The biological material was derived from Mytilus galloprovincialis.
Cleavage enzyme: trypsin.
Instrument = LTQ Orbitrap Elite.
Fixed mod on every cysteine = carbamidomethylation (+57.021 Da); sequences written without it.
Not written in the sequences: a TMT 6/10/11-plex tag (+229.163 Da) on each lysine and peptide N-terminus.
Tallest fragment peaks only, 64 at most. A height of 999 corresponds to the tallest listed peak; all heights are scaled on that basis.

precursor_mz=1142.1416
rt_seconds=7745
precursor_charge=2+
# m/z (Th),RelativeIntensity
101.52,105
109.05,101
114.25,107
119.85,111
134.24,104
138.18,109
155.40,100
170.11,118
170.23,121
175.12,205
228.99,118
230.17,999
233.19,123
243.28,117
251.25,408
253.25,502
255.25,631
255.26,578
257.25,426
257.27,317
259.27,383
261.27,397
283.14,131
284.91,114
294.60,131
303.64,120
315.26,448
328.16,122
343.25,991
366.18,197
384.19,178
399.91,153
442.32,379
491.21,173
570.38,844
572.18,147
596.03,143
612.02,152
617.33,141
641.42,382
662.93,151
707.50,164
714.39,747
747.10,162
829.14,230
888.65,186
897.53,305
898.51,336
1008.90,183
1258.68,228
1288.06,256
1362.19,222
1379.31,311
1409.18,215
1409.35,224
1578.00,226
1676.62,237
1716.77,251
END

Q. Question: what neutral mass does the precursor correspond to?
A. Taking the proton mass 1.00728 off the m/z and then multiplying by 2 gives 2282.269 Da.

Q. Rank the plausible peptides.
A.
- LVQAQQQGGFVAIPANTVGR (0.99)

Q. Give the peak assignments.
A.
| m/z | ion |
|---|---|
| 175.12 | y1+ |
| 230.17 | tag ion |
| 283.14 | internal PAN |
| 315.26 | a1+ |
| 328.16 | internal QAQ |
| 343.25 | b1+ |
| 384.19 | internal PANT |
| 442.32 | b2+ |
| 570.38 | b3+ |
| 641.42 | b4+ |
| 714.39 | y7+ |
| 897.53 | b6+ |
| 898.51 | y9+ |
| 1258.68 | y13+ |